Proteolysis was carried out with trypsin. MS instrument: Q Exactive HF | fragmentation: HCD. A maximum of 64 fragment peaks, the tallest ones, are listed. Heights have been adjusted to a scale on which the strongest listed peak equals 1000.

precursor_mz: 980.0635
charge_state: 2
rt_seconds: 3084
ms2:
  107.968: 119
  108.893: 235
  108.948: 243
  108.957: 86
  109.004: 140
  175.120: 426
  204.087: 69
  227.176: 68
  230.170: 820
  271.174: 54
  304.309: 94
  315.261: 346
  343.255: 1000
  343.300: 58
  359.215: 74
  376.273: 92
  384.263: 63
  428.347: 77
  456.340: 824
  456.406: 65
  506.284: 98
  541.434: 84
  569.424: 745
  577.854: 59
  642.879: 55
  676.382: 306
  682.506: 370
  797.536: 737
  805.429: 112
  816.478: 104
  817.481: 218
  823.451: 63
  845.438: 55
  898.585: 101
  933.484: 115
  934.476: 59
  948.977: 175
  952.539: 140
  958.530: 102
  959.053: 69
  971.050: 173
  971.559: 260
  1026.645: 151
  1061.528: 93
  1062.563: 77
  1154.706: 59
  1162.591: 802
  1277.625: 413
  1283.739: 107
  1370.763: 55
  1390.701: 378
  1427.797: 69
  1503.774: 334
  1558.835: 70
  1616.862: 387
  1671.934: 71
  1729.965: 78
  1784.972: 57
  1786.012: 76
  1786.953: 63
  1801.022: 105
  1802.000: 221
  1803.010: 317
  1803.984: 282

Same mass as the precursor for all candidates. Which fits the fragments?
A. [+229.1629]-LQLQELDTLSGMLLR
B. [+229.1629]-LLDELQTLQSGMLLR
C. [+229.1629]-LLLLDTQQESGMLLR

C: [+229.1629]-LLLLDTQQESGMLLR. Count of matched b and y ions: 10 for A, 12 for B and 23 for C.

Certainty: 99%
Peak assignments: [(175.120, "y1"), (227.176, "int LL"), (230.170, "cleaved tag"), (271.174, "y2-NH3"), (315.261, "a1"), (343.255, "b1"), (384.263, "y3-NH3"), (428.347, "a2"), (456.340, "b2"), (541.434, "a3"), (569.424, "b3"), (676.382, "y6"), (682.506, "b4"), (797.536, "b5"), (805.429, "y7"), (898.585, "b6"), (933.484, "y8"), (971.050, "prec-H2O++"), (971.559, "prec-NH3++"), (1026.645, "b7"), (1061.528, "y9"), (1154.706, "b8"), (1162.591, "y10"), (1277.625, "y11"), (1283.739, "b9"), (1370.763, "b10"), (1390.701, "y12"), (1427.797, "b11"), (1503.774, "y13"), (1558.835, "b12"), (1616.862, "y14"), (1671.934, "b13")]